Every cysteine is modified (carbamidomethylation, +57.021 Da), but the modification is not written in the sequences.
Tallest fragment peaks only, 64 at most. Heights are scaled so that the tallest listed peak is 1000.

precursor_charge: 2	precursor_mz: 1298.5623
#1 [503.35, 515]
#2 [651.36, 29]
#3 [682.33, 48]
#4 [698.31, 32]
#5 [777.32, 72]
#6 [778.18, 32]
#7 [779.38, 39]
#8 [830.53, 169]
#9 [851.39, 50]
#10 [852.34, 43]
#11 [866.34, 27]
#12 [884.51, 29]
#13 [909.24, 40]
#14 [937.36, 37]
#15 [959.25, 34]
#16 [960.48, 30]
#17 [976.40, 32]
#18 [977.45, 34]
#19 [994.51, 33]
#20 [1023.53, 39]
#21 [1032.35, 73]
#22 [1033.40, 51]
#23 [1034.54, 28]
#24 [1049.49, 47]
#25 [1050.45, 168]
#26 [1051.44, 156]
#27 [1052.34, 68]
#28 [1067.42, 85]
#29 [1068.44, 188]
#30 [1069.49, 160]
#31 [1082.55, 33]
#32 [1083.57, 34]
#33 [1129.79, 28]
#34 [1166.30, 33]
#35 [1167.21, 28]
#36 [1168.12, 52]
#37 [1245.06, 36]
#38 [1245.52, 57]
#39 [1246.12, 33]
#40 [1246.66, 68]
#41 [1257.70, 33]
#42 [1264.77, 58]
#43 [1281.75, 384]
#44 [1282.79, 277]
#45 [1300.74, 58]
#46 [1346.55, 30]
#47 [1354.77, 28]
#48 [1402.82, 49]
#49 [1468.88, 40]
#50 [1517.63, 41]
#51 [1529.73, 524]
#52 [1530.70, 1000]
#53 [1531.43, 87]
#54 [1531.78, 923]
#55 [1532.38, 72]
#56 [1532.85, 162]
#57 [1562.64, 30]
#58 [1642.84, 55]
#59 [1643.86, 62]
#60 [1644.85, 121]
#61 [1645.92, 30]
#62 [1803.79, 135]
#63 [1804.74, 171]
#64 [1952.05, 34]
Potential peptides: {"GTDVCNFCIPSTYTESGGTYAPAK": "60%", "something unlisted": "40%"}
Observed mass: 2595.110 Da
Peak labels: 777.32: b7-NH3; 778.18: b7-NH3 M+1; 851.39: y9; 937.36: b8-NH3; 1049.49: b9-H2O; 1050.45: b9-NH3; 1067.42: b9; 1529.73: y15; 1642.84: y16; 1643.86: y16 M+1; 1804.74: a16

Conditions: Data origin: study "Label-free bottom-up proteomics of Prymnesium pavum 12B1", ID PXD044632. Source species: Prymnesium parvum. Sample conditions: strain: 12B1; material: lyophilized cell pellet; extract: tryptic peptides (urea/SDS lysate). Proteins were digested with trypsin. Fragmentation: CID; instrument: Orbitrap Fusion. Fragment masses are of low resolution, good to about 0.5 m/z.